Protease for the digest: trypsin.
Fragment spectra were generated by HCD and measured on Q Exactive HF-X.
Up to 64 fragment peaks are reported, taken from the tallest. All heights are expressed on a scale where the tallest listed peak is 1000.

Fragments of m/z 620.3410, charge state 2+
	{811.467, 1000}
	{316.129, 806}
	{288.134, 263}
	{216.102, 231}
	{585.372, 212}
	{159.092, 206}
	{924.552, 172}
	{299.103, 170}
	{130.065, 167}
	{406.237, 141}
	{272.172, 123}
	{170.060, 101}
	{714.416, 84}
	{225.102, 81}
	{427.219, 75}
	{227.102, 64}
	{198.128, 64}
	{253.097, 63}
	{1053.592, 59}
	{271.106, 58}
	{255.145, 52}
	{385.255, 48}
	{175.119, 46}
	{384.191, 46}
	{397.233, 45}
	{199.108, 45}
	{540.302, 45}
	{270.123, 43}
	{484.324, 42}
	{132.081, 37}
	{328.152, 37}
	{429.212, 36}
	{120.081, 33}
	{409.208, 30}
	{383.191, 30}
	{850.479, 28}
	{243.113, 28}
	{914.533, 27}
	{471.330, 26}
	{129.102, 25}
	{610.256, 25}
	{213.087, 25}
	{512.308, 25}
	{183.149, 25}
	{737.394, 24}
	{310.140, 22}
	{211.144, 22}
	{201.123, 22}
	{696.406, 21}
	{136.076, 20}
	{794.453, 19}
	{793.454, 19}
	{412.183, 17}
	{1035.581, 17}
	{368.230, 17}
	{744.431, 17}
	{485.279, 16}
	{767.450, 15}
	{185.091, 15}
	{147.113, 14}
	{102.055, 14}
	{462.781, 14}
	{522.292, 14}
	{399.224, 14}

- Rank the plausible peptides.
  WEIPETVIPR
ID confidence: very strong, 99%

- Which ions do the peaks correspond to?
  102.055: E immonium, 159.092: W immonium, 175.119: y1+, 183.149: int(IP-CO), 199.108: int(PE-CO), 201.123: int(TV), 211.144: int(IP), 227.102: int(PE), 255.145: y2-NH3+, 272.172: y2+, 288.134: a2+, 310.140: int(PET-H2O), 316.129: b2+, 328.152: int(PET), 368.230: y3-NH3+, 385.255: y3+, 397.233: y7-H2O++, 406.237: y7++, 427.219: int(PETV), 429.212: b3+, 462.781: y8++, 484.324: y4+, 540.302: int(PETVI), 585.372: y5+, 696.406: y6-H2O+, 714.416: y6+, 793.454: y7-H2O+, 794.453: y7-H2O+ iso1, 811.467: y7+, 924.552: y8+, 1035.581: y9-H2O+, 1053.592: y9+

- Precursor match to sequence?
  Taking 620.3402 as the calculated m/z, the error equals +1.2 ppm.

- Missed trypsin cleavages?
  None present.

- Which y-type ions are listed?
  y1, y2, y3, y4, y5, y6, y7, y8 and y9.